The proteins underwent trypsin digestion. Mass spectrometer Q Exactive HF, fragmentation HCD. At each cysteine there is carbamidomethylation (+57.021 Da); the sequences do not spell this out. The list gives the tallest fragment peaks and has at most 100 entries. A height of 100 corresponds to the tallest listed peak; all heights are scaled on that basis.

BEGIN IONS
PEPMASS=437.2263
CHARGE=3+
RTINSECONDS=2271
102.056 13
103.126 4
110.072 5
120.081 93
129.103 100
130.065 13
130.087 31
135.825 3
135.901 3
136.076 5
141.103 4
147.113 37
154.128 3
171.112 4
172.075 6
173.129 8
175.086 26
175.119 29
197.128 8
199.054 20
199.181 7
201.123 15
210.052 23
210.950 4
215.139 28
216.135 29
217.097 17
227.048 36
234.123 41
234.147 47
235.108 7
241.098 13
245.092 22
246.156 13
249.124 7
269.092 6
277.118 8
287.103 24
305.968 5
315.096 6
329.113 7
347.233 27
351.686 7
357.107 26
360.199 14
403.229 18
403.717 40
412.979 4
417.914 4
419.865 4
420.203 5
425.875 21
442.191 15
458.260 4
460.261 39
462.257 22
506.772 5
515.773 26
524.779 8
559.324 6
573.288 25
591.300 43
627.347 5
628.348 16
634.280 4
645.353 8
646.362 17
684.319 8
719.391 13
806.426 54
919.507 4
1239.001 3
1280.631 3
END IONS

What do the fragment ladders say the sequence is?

The neutral mass is 1308.657 Da for the 3+ precursor at m/z 437.2263.

Starting from water plus a proton (19.018), the y series reads from the C-terminus:
y1 147.113: +128.095 = K
y2 234.147: +87.034 = S
y3 347.233: +113.086 = L/I
y4 462.257: +115.024 = D
y5 591.300: +129.043 = E
y6 719.391: +128.091 = K
y7 806.426: +87.035 = S
y8 919.507: +113.081 = L/I
Gap from the last y ion to MH+: 390.16 = a gap (residues unknown)

Combined: <gap 390.16>LSKEDLSK. These steps give only the mass of each gap. Leu and Ile weigh the same, so both are written L.

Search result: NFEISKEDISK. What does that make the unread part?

- NFE: calculated 390.154, observed 390.16
The whole peptide comes to 1308.656 Da, against 1308.657 measured.

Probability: 0.99
Marked peaks:
102.056  E immonium
120.081  F immonium
129.103  y1-H2O
130.087  y1-NH3
147.113  y1
173.129  int IS-CO
201.123  int IS
216.135  y2-H2O
234.123  a2
234.147  y2
245.092  b2-NH3
249.124  int FE-CO
277.118  int FE
347.233  y3
351.686  y6-NH3^2+
360.199  y6^2+
403.717  y7^2+
458.260  int EISK
460.261  y8^2+
462.257  y4
515.773  y9-H2O^2+
524.779  y9^2+
573.288  y5-H2O
591.300  y5
719.391  y6
806.426  y7
919.507  y8